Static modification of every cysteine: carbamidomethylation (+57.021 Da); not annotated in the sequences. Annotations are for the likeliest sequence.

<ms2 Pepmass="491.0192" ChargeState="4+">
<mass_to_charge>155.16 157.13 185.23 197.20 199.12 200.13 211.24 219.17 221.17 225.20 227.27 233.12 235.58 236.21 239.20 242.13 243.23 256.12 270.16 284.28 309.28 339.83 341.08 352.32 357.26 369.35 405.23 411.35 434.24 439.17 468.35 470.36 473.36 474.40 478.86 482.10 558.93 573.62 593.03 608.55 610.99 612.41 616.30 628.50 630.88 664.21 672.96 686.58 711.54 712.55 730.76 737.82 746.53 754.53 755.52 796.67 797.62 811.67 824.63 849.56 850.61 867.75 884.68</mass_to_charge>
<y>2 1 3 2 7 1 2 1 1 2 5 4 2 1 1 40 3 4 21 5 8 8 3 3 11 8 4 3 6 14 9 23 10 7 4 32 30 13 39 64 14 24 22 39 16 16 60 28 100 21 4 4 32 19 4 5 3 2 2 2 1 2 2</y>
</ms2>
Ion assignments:
* 256.12 = y2
* 357.26 = y3
* 470.36 = y4
* 309.28 = y5++
* 628.50 = y10++
* 593.03 = y15+++
* 630.88 = y16+++
* 185.23 = b2
* 558.93 = b10++
* 616.30 = b11++
* 672.96 = b12++
* 746.53 = b13++
* 754.53 = y13-H2O++
* 664.21 = b12-H2O++ or b12-NH3++
Interpretation: ALK[Label:13C(6)15N(2)]DNGVDR[Label:13C(6)15N(4)]EDLFITTK[Label:13C(6)15N(2)] [99%]
Mass error: +0.1 ppm | Intensity explained: 39% | Bond coverage: 9 of 16 | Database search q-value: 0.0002 | Species: Staphylococcus aureus | Observed mass: 1960.048 Da | Order not shown by the fragments: K3-V7, D8-E10, T16-K17

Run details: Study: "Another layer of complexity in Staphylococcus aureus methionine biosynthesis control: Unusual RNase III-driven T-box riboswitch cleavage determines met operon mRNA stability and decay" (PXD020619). The sample under study is from Staphylococcus aureus subsp. aureus str. Newman. Recorded for this sample: strain: Newman; material: cells; medium: chemically defined medium without methionine; treatment: methionine addition after methionine deprivation; dose: 10 mM methionine. The sample was digested using trypsin. Fragment masses are of low resolution, good to about 0.5 m/z.